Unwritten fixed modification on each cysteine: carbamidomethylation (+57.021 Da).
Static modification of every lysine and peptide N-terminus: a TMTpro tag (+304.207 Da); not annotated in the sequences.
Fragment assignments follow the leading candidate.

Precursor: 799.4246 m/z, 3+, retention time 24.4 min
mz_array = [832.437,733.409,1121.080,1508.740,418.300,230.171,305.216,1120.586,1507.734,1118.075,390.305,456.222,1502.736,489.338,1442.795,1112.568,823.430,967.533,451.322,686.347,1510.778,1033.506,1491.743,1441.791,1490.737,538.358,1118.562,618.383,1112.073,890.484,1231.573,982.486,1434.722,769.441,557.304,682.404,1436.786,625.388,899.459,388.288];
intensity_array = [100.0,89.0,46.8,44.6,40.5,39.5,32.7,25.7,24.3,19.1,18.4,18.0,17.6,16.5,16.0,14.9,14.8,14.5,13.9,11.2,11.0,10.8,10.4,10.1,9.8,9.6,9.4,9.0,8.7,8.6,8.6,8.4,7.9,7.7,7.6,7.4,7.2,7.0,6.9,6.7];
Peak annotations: 305.22 cleaved tag, 390.31 a1, 418.30 b1, 451.32 y1, 456.22 internal DPSR, 489.34 b2, 538.36 y2, 618.38 b3, 625.39 y3, 682.40 y4, 733.41 b4, 769.44 y5, 823.43 y14-18(2+), 832.44 y14(2+), 967.53 y7
Interpretation: IAEDPSRDGPSPTSGSSK
Match confidence: 0.99
Modified residues: only the fixed ones
Molecular formula: C88[13C]14H168N24[15N]4O37
Error: +1.8 ppm
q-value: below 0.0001
Stretches of unproven order: P5-S11, P12-T13

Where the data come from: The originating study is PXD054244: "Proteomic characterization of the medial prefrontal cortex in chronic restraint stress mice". In terms of species, the sample is from Mus musculus. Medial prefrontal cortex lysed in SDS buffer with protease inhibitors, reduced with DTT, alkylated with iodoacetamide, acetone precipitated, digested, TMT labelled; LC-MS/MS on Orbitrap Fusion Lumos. The sample: material: medial prefrontal cortex. The peptides come from proteins digested with trypsin. Instrument | Orbitrap Fusion Lumos.